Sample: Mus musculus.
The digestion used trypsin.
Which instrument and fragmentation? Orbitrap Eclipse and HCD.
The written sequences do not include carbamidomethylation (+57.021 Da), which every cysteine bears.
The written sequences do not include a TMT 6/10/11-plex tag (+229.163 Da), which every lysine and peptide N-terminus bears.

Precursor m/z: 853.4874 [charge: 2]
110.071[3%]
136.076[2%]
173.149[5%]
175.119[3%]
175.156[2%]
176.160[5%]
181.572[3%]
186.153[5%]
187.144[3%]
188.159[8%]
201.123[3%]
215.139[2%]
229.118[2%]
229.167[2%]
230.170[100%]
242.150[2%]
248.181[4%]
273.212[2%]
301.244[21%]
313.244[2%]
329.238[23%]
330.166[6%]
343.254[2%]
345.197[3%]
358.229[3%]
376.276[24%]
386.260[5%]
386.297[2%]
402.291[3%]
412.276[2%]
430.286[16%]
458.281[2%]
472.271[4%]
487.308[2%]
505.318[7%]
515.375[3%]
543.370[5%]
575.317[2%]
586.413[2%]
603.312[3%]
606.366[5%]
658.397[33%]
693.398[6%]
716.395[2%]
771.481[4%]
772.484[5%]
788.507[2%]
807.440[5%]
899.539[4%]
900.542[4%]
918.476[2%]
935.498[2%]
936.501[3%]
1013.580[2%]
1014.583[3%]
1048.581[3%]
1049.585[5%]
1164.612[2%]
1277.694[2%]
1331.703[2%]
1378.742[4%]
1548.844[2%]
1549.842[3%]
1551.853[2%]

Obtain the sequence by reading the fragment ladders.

The precursor m/z of 853.4874 at charge 2+ translates to a neutral mass of 1704.960 Da.

y ladder, read from the C-terminal end, beginning with water plus a proton (19.018):
y1 376.276: +357.258 = K(+229.16)
y2 505.318: +129.042 = E
y3 606.366: +101.048 = T
y4 693.398: +87.032 = S
y5 807.440: +114.042 = N
y6 935.498: +128.058 = Q
y7 1048.581: +113.083 = L/I
Difference between MH+ and the last y ion: 657.39 = a gap (residues unknown)

b series from the N-terminal end, starting value H+ (1.007):
b1 329.238: +328.231 = V with the terminal +229.16
b2 430.286: +101.048 = T
b3 543.370: +113.084 = L/I
b4 658.397: +115.027 = D
b5 771.481: +113.084 = L/I
b6 899.539: +128.058 = Q
b7 1013.580: +114.041 = N

Peptide: VTLDLQNSTEK | calculated mass: 1704.966 Da. The steps do not tell L from I, so the letters chosen there are not shown by the ladders.

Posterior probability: 99%
Fragment matches: 187.14 = int. TL-CO, 201.12 = int. LD-CO, 215.14 = int. TL, 229.12 = int. LD, 230.17 = tag ion, 242.15 = int. LQ, 301.24 = a1, 329.24 = b1, 330.17 = int. TLD, 376.28 = y1, 402.29 = a2, 412.28 = b2-H2O, 430.29 = b2, 487.31 = y2-H2O, 505.32 = y2, 515.38 = a3, 543.37 = b3, 606.37 = y3, 658.40 = b4, 693.40 = y4, 771.48 = b5, 807.44 = y5, 899.54 = b6, 900.54 = b6 iso1, 918.48 = y6-NH3, 935.50 = y6, 1013.58 = b7, 1048.58 = y7